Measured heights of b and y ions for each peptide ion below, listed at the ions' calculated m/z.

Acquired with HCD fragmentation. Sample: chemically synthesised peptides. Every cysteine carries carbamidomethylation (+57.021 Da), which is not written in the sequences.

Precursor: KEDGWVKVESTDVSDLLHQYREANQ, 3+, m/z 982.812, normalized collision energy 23
Peak: 147.08, Intensity: 100.0 <y1>
Peak: 373.17, Intensity: 60.7 <b3>
Peak: 951.48, Intensity: 60.4 <b17^2>
Peak: 1166.08, Intensity: 57.1 <y20^2>
Peak: 523.24, Intensity: 55.2 <y8^2>
Peak: 908.42, Intensity: 54.7 <y7>
Peak: 894.93, Intensity: 45.2 <y15^2>
Peak: 894.94, Intensity: 45.2 <b16^2>
Peak: 1045.48, Intensity: 44.3 <y8>
Peak: 1020.01, Intensity: 43.7 <b18^2>
Peak: 1116.55, Intensity: 41.7 <y19^2>
Peak: 838.39, Intensity: 36.0 <b15^2>
Peak: 715.34, Intensity: 35.6 <b6>
Peak: 938.45, Intensity: 35.1 <y16^2>
Peak: 1084.04, Intensity: 34.5 <b19^2>
Peak: 1287.63, Intensity: 27.1 <y22^2>
Peak: 780.36, Intensity: 26.9 <y6>
Peak: 786.89, Intensity: 23.7 <y13^2>
Peak: 942.50, Intensity: 23.2 <b8>
Peak: 1002.97, Intensity: 22.4 <y17^2>
Peak: 1345.15, Intensity: 22.3 <y23^2>
Peak: 636.33, Intensity: 21.7 <y10^2>
Peak: 1165.57, Intensity: 20.4 <b20^2>
Peak: 617.30, Intensity: 19.9 <y5>
Peak: 737.36, Intensity: 18.3 <y12^2>
Peak: 737.36, Intensity: 18.3 <b13^2>
Peak: 687.83, Intensity: 17.0 <b12^2>

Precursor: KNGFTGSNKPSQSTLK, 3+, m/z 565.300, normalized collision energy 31
Peak: 760.42, Intensity: 100.0 <y7>
Peak: 783.40, Intensity: 60.2 <y15^2>
Peak: 726.38, Intensity: 28.7 <y14^2>
Peak: 380.71, Intensity: 18.4 <y7^2>
Peak: 806.38, Intensity: 16.4 <b8>
Peak: 147.11, Intensity: 12.3 <y1>
Peak: 663.37, Intensity: 11.4 <y6>
Peak: 692.34, Intensity: 10.7 <b7>
Peak: 934.47, Intensity: 10.1 <b9>
Peak: 243.15, Intensity: 9.6 <b2>
Peak: 624.33, Intensity: 9.5 <y12^2>
Peak: 717.85, Intensity: 8.0 <b14^2>
Peak: 548.28, Intensity: 6.5 <b5>
Peak: 774.39, Intensity: 5.5 <b15^2>
Peak: 260.20, Intensity: 5.5 <y2>
Peak: 573.81, Intensity: 5.4 <y11^2>
Peak: 888.51, Intensity: 4.4 <y8>
Peak: 605.30, Intensity: 4.1 <b6>
Peak: 576.34, Intensity: 3.0 <y5>

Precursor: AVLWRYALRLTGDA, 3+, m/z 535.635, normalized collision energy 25
Peak: 717.90, Intensity: 100.0 <y12^2>
Peak: 758.43, Intensity: 24.2 <b13^2>
Peak: 661.35, Intensity: 23.7 <y11^2>
Peak: 171.11, Intensity: 14.6 <b2>
Peak: 700.91, Intensity: 5.8 <b12^2>
Peak: 767.43, Intensity: 4.3 <y13^2>
Peak: 284.20, Intensity: 2.1 <b3>
Peak: 568.31, Intensity: 2.1 <y10^2>
Peak: 205.08, Intensity: 2.0 <y2>
Peak: 745.42, Intensity: 1.3 <y7>
Peak: 632.34, Intensity: 1.2 <y6>

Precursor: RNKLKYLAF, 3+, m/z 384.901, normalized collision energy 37
Peak: 166.09, Intensity: 100.0 <y1>
Peak: 399.25, Intensity: 20.1 <b3>
Peak: 320.72, Intensity: 17.5 <b5^2>
Peak: 640.43, Intensity: 16.6 <b5>
Peak: 512.33, Intensity: 16.4 <b4>
Peak: 402.25, Intensity: 12.7 <b6^2>
Peak: 271.15, Intensity: 10.1 <b2>
Peak: 494.31, Intensity: 9.4 <b8^2>
Peak: 458.79, Intensity: 8.1 <b7^2>
Peak: 803.49, Intensity: 5.2 <b6>
Peak: 256.67, Intensity: 4.7 <b4^2>
Peak: 916.57, Intensity: 0.4 <b7>